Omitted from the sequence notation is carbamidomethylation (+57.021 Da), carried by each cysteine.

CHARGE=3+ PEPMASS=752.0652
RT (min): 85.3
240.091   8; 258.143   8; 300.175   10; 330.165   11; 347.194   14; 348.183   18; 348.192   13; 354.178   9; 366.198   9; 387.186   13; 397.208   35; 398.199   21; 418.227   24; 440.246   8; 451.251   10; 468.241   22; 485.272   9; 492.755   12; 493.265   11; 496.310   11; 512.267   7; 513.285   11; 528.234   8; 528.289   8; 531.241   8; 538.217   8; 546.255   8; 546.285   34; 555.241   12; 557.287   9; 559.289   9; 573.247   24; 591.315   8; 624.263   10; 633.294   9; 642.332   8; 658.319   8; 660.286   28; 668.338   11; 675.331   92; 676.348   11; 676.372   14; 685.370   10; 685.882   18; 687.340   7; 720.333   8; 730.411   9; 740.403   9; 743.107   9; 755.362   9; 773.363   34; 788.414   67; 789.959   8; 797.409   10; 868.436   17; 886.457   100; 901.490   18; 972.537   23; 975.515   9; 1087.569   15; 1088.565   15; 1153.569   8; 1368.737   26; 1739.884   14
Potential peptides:
#1 SLEGGESIIPALDALIEQAAEK	0.99
Molecular formula: C98H164N24O36
Share of listed intensity explained: 62%
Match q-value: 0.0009
Measured neutral mass: 2253.174 Da
Termini: one end was not made by the enzyme
Residues the ladder does not order: S1-E3, G5-E6, P10-L12, A20-K22
Peaks accounted for:
b9 886.457
y6 675.331
y7 788.414
int PALD 397.208
y5 546.285
b8 773.363
b7 660.286
y13 1368.737
y4 418.227
b6 573.247
y9 972.537
int PALDA 468.241
y8 901.490
b9-H2O 868.436
y10 13C 1088.565
y10 1087.569
y3 347.194
b4 387.186
b6-H2O 555.241
y13-NH3²⁺ 676.348
b3 330.165
y8²⁺ 451.251
b8-H2O 755.362
y2-H2O 258.143

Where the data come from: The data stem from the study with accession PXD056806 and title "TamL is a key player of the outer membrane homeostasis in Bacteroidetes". Species of origin: Flavobacterium johnsoniae. Recorded for this sample: medium: CYE medium. For digestion, trypsin was used. These spectra were measured on timsTOF Pro.